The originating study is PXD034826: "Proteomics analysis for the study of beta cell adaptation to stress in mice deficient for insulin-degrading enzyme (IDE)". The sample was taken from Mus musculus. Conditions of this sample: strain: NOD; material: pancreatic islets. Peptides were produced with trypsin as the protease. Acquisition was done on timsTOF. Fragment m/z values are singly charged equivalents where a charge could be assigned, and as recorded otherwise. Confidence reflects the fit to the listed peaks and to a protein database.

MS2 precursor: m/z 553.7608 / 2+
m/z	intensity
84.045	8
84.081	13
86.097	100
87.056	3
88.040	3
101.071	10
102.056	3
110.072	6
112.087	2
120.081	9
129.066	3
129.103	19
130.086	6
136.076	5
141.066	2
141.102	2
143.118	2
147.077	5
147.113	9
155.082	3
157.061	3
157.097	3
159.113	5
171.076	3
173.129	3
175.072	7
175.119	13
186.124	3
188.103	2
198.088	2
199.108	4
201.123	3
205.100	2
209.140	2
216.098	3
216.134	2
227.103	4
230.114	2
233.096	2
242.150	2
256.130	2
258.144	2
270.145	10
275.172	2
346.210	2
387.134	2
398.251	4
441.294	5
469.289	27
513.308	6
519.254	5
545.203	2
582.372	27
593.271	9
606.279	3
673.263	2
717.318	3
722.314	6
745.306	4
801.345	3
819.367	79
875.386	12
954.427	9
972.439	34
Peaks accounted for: y1 (147.113); y2 (275.172); y3 (346.210); y5 (593.271); y6 (722.314); y7 (819.367); b2 (175.072); y1-H2O (129.103); y1-NH3 (130.086); y2-NH3 (258.144); b2-H2O (157.061); b3-H2O (270.145); a2 (147.077); internal-SL-CO (173.129); internal-PE-CO (199.108); internal-SL (201.123); internal-PE (227.103); internal-PEC(cam) (387.134); internal-PEC(cam)SA (545.203); internal-PEC(cam)SAQ (673.263); imm. E-H2O (84.045); imm. K-NH3 (84.081); imm. L/I (86.097); imm. Q (101.071); imm. E (102.056)
Sequences that fit:
1. SSLPEC(cam)SAQK - very high, 99%
PTMs: carbamidomethylation on C6 | Share of listed intensity explained: 57% | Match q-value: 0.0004 | Protein: MKIAA0670 protein (Acin1, Q80TU6) | Observed mass: 1105.507 Da